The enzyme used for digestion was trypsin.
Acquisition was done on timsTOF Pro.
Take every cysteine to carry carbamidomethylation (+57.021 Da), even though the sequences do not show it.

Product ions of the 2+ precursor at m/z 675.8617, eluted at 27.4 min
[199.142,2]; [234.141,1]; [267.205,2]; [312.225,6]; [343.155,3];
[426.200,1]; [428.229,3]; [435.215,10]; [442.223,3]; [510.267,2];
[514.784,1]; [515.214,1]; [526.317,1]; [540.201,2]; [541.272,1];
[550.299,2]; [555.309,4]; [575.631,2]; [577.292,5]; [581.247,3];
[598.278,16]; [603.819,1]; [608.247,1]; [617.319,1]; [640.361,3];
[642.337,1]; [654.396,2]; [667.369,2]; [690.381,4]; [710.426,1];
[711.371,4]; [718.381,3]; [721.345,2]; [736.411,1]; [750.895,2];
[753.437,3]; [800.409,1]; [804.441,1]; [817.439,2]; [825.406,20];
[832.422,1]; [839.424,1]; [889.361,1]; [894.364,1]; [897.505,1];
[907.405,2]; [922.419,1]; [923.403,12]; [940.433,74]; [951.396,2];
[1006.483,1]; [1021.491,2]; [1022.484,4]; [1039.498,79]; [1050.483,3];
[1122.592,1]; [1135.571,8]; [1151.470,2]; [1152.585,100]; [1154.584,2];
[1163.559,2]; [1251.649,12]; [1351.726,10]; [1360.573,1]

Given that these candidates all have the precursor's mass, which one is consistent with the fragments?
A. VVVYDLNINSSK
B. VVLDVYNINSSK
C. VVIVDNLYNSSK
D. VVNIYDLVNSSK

Candidate C. The b and y ion matches total 5 for A, 9 for B, 14 for C and 6 for D.

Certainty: 99%
Explained peaks: y2 at 234.14, y4 at 435.22, y5 at 598.28, y6 at 711.37, y7 at 825.41, y8 at 940.43, y9 at 1039.50, y10 at 1152.59, y11 at 1251.65, b2 at 199.14, b3 at 312.23, b5 at 526.32, b6 at 640.36, b7 at 753.44, y5-NH3 at 581.25, y8-H2O at 922.42, y8-NH3 at 923.40, y9-H2O at 1021.49, y9-NH3 at 1022.48, y10-NH3 at 1135.57, y11-H2O 2+ at 617.32, b7-NH3 at 736.41, IVDN internal at 442.22